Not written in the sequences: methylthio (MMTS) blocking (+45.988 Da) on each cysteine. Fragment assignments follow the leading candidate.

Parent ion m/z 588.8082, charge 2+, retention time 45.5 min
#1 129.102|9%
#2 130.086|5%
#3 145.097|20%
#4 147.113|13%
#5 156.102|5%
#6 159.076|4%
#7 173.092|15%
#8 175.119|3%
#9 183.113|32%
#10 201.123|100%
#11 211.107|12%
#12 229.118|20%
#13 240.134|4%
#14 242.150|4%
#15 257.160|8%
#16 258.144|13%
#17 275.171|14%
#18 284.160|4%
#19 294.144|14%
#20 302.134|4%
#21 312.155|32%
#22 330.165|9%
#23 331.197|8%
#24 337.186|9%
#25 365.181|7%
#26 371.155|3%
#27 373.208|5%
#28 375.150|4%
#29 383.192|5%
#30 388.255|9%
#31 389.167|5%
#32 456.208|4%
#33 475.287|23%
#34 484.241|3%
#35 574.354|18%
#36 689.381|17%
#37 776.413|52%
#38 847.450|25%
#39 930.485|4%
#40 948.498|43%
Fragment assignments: 129.102 = y1-H2O, 130.086 = y1-NH3, 145.097 = internal TA-CO, 147.113 = y1, 159.076 = internal AS, 173.092 = internal TA, 201.123 = a2, 211.107 = b2-H2O, 229.118 = b2, 242.150 = internal LQ, 257.160 = y2-H2O, 258.144 = y2-NH3, 275.171 = y2, 302.134 = internal SDV, 312.155 = b3-H2O, 330.165 = b3, 375.150 = internal TASD, 383.192 = b4-H2O, 388.255 = y3, 389.167 = internal SDVS, 475.287 = y4, 574.354 = y5, 689.381 = y6, 776.413 = y7, 847.450 = y8, 930.485 = y9-H2O, 948.498 = y9
Plausible peptides: {"EVTASDVSLQK": "firm, 99%"}
Modifications: none | Share of listed intensity explained: 83% | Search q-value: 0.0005 | Species: Marchantia polymorpha | Stretches of unproven order: E1-V2

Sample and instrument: The biological material was derived from Marchantia polymorpha. Enzyme used for proteolysis: trypsin. Measured on Orbitrap Exploris 480 (HCD).